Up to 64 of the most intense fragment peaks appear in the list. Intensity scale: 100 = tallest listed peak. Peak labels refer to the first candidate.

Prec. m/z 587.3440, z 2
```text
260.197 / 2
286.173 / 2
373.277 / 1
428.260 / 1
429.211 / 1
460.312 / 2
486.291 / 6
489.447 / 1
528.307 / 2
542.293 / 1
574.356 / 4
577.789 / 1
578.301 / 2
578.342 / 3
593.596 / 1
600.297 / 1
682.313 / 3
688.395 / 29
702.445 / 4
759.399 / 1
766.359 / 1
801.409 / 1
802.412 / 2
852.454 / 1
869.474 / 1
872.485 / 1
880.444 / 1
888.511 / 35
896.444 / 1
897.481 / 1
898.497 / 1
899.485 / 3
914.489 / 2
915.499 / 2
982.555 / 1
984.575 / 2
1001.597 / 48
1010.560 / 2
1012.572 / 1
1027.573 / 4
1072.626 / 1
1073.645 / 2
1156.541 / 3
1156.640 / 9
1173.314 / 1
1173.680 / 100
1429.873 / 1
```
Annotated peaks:
y2 260.197
b3 286.173
y3 373.277
int(K[+72.0211]NN) 429.211
y4 460.312
b4 486.291
y9-NH3 2+ 528.307
int(LK[+72.0211]NN) 542.293
y5 574.356
precursor-H2O 2+ 578.342
y6 688.395
b7 801.409
y7 888.511
b8-NH3 897.481
b8 914.489
y8-NH3 984.575
y8 1001.597
b9-NH3 1010.560
b9 1027.573
y9 1072.626
precursor 1173.680
Candidate sequences:
- TALK[+72.0211]NNSIIK | 90%
Chemical formula: C51H92N14O17
Calculated monoisotopic mass: 1172.6765 Da
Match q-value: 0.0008
Stretches of unproven order: none

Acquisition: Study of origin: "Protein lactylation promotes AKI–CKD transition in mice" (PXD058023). Taxonomy: Mus musculus. Recorded for this sample: material: kidney. Proteolytic enzyme: trypsin. MS used: timsTOF Pro. Fragment m/z values are singly charged equivalents where a charge could be assigned, and as recorded otherwise.